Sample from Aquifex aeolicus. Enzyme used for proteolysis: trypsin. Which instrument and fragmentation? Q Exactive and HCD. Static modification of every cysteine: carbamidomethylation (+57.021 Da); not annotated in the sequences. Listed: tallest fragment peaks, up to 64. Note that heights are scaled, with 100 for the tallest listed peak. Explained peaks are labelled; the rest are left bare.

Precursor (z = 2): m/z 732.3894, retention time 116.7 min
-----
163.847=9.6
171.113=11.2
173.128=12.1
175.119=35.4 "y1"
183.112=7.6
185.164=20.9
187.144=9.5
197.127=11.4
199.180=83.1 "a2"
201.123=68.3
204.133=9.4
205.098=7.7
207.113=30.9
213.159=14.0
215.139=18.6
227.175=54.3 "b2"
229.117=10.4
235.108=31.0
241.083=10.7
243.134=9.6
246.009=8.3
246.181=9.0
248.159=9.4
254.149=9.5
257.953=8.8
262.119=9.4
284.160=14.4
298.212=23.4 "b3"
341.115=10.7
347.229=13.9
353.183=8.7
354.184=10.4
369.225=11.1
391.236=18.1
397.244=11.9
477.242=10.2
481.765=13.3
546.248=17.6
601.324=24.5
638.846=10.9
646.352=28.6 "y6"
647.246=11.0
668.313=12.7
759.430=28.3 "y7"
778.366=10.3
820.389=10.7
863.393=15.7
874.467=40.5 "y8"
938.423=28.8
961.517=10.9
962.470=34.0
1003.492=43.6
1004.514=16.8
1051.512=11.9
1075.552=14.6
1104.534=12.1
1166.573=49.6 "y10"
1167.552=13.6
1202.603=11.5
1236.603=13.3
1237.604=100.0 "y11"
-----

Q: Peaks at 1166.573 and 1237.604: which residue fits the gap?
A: The residue matching the gap of 71.031 is alanine (A), residue mass 71.037.

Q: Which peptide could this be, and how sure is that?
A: LIAYEDLGTEAIR
How sure: 99%
Runners-up: none found

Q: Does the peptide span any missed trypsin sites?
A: No missed cleavages.

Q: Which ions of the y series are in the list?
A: y1, y6, y7, y8, y10 and y11.

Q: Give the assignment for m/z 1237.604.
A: Assignment for m/z 1237.604: y11, i.e. the last 11 residues (AYEDLGTEAIR), charge 1+.

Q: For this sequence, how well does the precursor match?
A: The calculated value is m/z 732.3907, and the resulting error is -1.7 ppm.